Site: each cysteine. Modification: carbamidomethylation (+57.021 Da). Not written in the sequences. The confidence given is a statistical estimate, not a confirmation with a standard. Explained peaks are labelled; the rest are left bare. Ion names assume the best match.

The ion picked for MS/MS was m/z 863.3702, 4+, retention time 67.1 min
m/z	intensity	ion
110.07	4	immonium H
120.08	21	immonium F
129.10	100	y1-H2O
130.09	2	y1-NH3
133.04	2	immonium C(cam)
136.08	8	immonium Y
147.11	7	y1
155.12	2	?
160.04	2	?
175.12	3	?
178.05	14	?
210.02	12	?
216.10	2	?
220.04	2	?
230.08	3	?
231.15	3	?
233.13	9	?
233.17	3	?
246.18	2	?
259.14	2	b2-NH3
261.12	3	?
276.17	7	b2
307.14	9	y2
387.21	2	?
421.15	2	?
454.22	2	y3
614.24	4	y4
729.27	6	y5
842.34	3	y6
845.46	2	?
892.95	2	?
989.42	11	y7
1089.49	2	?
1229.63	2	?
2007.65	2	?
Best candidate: FKPYCNFDKYDEDHSGDDKVFLDCFCK at M+1 (highly likely, 90%)
Formula: C153H213N37O49S3 | Intensity explained: 72% | Neutral mass: 3449.452 Da (M+1 peak) | Residues the ladder does not order: F1-K2, P3-V20

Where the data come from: The biological material was derived from Homo sapiens. Experimental condition: material: colon tissue; method: LC-MS/MS, Q Exactive HF. Peptides were produced with trypsin as the protease. The peptide ions were fragmented by HCD.